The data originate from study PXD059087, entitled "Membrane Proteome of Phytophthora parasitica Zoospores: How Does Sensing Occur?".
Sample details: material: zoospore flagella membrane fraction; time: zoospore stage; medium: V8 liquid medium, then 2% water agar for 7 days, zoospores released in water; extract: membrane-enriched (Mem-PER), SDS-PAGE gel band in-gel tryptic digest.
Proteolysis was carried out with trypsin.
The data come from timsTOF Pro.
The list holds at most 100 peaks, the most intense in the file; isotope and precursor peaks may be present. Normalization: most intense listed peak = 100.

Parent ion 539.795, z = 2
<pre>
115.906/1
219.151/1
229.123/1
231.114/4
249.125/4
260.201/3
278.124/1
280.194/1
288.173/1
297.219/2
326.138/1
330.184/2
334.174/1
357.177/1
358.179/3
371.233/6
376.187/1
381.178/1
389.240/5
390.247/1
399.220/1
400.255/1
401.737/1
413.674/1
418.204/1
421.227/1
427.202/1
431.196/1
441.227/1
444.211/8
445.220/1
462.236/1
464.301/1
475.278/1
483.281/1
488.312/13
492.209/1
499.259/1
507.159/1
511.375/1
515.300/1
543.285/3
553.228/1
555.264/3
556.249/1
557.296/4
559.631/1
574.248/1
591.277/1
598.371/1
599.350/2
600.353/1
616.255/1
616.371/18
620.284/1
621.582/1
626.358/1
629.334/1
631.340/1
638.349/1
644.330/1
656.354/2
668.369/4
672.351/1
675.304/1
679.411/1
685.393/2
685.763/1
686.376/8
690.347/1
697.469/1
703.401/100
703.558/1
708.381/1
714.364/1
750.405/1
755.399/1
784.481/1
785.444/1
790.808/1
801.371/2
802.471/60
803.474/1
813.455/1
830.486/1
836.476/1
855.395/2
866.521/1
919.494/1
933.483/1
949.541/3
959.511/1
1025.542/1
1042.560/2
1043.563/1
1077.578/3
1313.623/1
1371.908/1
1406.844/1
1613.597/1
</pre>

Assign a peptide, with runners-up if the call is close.
EFVSQVELK (prob. 99%)

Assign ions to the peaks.
249.13 -> a2 | 260.20 -> y2 | 357.18 -> internal-QVE | 358.18 -> b3-H2O | 371.23 -> y3-H2O | 376.19 -> b3 | 389.24 -> y3 | 390.25 -> y3 M+1 | 401.74 -> y7^2 | 444.21 -> internal-SQVE | 462.24 -> internal-FVSQ | 475.28 -> y8^2 | 488.31 -> y4 | 574.25 -> b5-NH3 | 591.28 -> b5 | 599.35 -> y5-NH3 | 600.35 -> y5-NH3 M+1 | 616.37 -> y5 | 672.35 -> b6-H2O | 685.39 -> y6-H2O | 686.38 -> y6-NH3 | 690.35 -> b6 | 703.40 -> y6 | 785.44 -> y7-NH3 | 801.37 -> b7-H2O | 802.47 -> y7 | 803.47 -> y7 M+1 | 949.54 -> y8

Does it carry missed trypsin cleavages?
None.

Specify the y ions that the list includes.
y2, y3, y4, y5, y6, y7 and y8.

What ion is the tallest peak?
That peak, m/z 703.401, is y6: the last 6 residues (SQVELK), charge 1+.